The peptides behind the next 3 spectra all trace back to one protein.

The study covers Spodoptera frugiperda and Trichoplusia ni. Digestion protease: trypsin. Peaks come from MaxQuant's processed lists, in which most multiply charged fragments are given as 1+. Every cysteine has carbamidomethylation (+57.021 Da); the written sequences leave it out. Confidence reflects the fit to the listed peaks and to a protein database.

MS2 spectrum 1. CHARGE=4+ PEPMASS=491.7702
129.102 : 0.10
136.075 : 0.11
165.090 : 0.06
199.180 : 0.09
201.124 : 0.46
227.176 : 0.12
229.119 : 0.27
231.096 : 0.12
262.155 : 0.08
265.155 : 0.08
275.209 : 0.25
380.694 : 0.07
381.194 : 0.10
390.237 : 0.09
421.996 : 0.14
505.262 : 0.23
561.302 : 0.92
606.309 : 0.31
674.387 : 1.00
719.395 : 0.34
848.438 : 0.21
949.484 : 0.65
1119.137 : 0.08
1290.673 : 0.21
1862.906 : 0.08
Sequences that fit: {"KPATYLLDITELTN[Deamidated]DKK": "confident"}
Annotated peaks: y_2 at 275.209, y_3 at 390.237, y_4 at 505.262, y_5 at 606.309, y_6 at 719.395, y_7 at 848.438, y_8 at 949.484, y_11 at 1290.673, b_5 at 561.302, b_6 at 674.387, y_1-H2O at 129.102, internal LL-CO at 199.180, internal LD-CO at 201.124, internal LL at 227.176, internal LD at 229.119, internal TE at 231.096, imm Y at 136.075

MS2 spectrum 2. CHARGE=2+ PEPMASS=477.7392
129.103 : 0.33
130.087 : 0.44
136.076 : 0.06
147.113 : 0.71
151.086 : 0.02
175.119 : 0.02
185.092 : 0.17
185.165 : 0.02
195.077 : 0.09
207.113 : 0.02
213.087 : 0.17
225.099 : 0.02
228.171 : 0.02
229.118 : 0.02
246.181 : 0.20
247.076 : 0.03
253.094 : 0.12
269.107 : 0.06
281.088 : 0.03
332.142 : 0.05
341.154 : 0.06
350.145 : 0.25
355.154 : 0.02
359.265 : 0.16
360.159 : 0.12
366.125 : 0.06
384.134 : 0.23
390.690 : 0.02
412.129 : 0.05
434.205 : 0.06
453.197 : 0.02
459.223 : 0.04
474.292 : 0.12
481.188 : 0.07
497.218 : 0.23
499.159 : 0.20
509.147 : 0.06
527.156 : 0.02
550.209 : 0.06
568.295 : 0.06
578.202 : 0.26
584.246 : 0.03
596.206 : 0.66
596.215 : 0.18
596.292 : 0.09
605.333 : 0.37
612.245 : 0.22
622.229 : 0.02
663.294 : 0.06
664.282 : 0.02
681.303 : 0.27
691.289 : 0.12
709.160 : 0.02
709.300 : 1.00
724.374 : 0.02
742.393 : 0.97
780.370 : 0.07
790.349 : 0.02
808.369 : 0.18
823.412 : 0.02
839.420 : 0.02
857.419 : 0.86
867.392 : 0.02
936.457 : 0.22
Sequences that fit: {"PDHMDLVK": "confident"}
Annotated peaks: y_1 at 147.113, y_2 at 246.181, y_3 at 359.265, y_4 at 474.292, y_5 at 605.333, y_6 at 742.393, y_7 at 857.419, b_2 at 213.087, b_3 at 350.145, b_4 at 481.188, b_5 at 596.215, b_6 at 709.300, b_6²⁺ at 355.154, b_7 at 808.369, y_1-H2O at 129.103, y_1-NH3 at 130.087, y_2-H2O at 228.171, y_6-H2O at 724.374, y_7-H2O at 839.420, b_2-H2O at 195.077, b_5-H2O at 578.202, b_6-H2O at 691.289, b_7-H2O at 790.349, a_2 at 185.092, a_6 at 681.303, a_7 at 780.370, internal DH-CO at 225.099, internal DL at 229.118, internal MD at 247.076, internal DH at 253.094, internal HM at 269.107, internal MDL at 360.159, internal DHM at 384.134, internal HMDL at 497.218, internal DHMD at 499.159

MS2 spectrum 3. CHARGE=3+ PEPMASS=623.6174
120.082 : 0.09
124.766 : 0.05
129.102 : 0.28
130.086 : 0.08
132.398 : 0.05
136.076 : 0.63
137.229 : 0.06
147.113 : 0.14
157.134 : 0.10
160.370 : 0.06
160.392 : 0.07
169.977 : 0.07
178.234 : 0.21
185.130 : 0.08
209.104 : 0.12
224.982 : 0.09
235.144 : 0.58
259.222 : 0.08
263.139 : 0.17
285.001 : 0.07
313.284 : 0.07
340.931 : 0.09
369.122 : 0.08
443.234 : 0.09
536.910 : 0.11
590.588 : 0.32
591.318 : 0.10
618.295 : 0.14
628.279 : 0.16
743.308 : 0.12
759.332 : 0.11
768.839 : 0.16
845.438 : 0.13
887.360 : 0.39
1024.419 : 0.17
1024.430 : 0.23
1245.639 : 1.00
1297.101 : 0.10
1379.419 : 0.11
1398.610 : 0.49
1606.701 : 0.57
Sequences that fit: {"VYAHFVQHGSN[Deamidated]ACSYK": "confident"}
Annotated peaks: y_1 at 147.113, y_5 at 628.279, y_6 at 743.308, y_8 at 887.360, y_9 at 1024.419, y_12 at 1398.610, y_14 at 1606.701, b_2 at 263.139, b_5 at 618.295, b_7 at 845.438, y_1-H2O at 129.102, y_1-NH3 at 130.086, y_13-H2O²⁺ at 759.332, a_2 at 235.144, internal AH at 209.104, imm F at 120.082, imm Y at 136.076

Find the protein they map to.
Sortilin-related receptor (LOC113495973, A0A7E5VR08, Trichoplusia ni).